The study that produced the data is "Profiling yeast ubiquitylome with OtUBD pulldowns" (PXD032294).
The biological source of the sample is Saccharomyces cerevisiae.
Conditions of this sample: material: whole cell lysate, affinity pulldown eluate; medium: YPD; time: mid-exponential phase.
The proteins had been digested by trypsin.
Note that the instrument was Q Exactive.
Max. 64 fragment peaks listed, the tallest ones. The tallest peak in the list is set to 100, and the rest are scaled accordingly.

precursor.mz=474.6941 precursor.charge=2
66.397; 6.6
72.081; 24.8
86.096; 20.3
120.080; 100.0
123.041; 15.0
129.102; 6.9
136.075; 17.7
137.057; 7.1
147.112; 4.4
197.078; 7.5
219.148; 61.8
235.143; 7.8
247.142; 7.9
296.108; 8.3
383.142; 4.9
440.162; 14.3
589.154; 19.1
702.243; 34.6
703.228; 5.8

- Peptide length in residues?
  It contains 8 residues.

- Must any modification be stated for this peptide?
  Yes, it carries methylthio (MMTS) blocking on C4 and methylthio (MMTS) blocking on C7.

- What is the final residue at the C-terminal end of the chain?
  K, lysine.

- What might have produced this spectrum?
  1. FVLC(mmts)GSC(mmts)K, probability 99%

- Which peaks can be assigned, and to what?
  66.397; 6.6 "unknown"
72.081; 24.8 "Imm-V"
86.096; 20.3 "Imm-L/I"
120.080; 100.0 "Imm-F"
123.041; 15.0 "unknown"
129.102; 6.9 "y1-H2O"
136.075; 17.7 "unknown"
137.057; 7.1 "unknown"
147.112; 4.4 "y1"
197.078; 7.5 "unknown"
219.148; 61.8 "a2"
235.143; 7.8 "unknown"
247.142; 7.9 "b2"
296.108; 8.3 "y2"
383.142; 4.9 "y3"
440.162; 14.3 "y4"
589.154; 19.1 "y5"
702.243; 34.6 "y6"
703.228; 5.8 "unknown"